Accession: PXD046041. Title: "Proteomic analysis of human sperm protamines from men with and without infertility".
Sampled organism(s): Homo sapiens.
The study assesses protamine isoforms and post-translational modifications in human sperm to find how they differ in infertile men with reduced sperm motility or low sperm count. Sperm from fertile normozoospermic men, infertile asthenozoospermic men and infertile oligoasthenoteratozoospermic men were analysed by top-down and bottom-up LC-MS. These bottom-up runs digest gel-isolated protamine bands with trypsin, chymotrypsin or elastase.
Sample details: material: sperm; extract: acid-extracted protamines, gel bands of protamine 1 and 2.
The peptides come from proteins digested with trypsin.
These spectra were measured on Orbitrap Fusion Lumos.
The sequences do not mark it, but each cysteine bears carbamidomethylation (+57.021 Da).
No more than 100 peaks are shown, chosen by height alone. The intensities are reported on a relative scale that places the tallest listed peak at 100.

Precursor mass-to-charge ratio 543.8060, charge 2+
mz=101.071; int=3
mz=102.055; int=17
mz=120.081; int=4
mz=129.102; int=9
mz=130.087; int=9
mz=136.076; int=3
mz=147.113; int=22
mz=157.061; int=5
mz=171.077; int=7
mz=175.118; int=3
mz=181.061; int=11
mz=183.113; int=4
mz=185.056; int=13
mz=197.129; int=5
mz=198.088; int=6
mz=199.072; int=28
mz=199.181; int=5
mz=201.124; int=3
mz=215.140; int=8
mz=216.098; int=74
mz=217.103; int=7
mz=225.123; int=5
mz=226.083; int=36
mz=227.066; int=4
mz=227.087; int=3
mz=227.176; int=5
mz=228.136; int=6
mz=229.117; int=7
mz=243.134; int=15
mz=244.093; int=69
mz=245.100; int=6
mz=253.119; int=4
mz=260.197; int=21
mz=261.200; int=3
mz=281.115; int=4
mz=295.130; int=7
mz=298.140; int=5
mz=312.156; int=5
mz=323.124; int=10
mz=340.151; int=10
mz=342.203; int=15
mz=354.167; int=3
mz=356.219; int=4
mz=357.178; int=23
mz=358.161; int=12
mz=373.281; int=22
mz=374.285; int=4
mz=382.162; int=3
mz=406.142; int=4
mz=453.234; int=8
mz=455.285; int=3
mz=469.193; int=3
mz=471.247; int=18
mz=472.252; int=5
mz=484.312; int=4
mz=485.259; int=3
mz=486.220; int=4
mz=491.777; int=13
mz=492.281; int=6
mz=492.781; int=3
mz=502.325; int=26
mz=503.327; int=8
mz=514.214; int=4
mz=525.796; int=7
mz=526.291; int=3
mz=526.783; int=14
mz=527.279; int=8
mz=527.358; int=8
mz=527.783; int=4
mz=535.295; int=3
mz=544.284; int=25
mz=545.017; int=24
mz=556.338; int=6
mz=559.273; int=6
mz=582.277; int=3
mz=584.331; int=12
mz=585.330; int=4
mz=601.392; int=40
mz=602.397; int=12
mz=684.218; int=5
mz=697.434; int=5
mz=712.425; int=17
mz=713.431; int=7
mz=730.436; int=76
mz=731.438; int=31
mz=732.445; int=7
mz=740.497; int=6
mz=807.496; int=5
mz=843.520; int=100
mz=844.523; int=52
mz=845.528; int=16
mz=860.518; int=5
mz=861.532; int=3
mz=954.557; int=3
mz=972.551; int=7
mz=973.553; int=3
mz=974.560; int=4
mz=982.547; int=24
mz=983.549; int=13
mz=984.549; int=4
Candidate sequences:
- NELEVELLK	0.99
Calculated mass: 1085.5968 Da
Precursor mass error: +0.6 ppm
Bond coverage: 7 of 8
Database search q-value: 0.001
Source protein: Protein FAM209B (FAM209B, Q5JX69)
Species: Homo sapiens
Neutral mass: 1085.597 Da
Termini: one end was not made by the enzyme
Fragment ions:
* 102.055 = Imm-E
* 129.102 = y1-18
* 130.087 = y1-17
* 147.113 = y1
* 199.181 = int LL-28
* 201.124 = int EV-28
* 215.140 = int EL-28
* 216.098 = a2
* 217.103 = a2 13C
* 225.123 = int EL-18
* 226.083 = b2-18
* 227.066 = b2-17
* 227.087 = b2-18 13C
* 227.176 = int LL
* 229.117 = int EV
* 243.134 = int EL
* 244.093 = b2
* 260.197 = y2
* 261.200 = y2 13C
* 340.151 = b3-17
* 342.203 = int LEV
* 356.219 = int ELL
* 357.178 = b3
* 358.161 = int EVE
* 373.281 = y3
* 374.285 = y3 13C
* 455.285 = int VELL
* 469.193 = b4-17
* 471.247 = int ELEV
* 472.252 = int ELEV 13C
* 484.312 = y4-18
* 486.220 = b4
* 502.325 = y4
* 503.327 = y4 13C
* 535.295 = parent-17^2
* 601.392 = y5
* 602.397 = y5 13C
* 712.425 = y6-18
* 713.431 = y6-18 13C
* 730.436 = y6
* 731.438 = y6 13C
* 732.445 = y6 13C2
* 843.520 = y7
* 844.523 = y7 13C
* 845.528 = y7 13C2
* 954.557 = y8-18